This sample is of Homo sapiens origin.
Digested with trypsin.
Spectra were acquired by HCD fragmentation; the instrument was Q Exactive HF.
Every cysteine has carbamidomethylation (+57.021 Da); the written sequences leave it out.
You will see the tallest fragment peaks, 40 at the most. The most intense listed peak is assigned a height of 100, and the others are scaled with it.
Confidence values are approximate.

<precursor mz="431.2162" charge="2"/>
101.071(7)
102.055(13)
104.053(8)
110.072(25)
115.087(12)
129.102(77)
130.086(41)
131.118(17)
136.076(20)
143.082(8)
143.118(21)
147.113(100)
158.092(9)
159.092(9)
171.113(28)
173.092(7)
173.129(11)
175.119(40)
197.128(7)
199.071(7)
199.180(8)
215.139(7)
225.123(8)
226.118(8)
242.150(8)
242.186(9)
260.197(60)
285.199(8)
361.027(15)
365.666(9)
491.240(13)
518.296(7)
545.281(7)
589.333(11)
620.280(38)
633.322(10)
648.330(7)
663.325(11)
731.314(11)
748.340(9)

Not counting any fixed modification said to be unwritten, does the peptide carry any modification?
No.

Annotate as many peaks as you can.
175.119 y1, 491.240 y4, 620.280 y5, 748.340 y6, 242.150 b2, 158.092 y1-NH3, 731.314 y6-NH3, 365.666 y6-H2O 2+, 225.123 b2-NH3, 101.071 Imm-Q, 102.055 Imm-E, 104.053 Imm-M

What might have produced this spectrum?
LQEANMR [very high]

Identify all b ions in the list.
b2.

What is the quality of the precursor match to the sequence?
The mass error is +0.5 ppm, as the calculated m/z is 431.2160.

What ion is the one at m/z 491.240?
The signal at m/z 491.240 corresponds to y4, namely the last 4 residues (ANMR), charge 1+.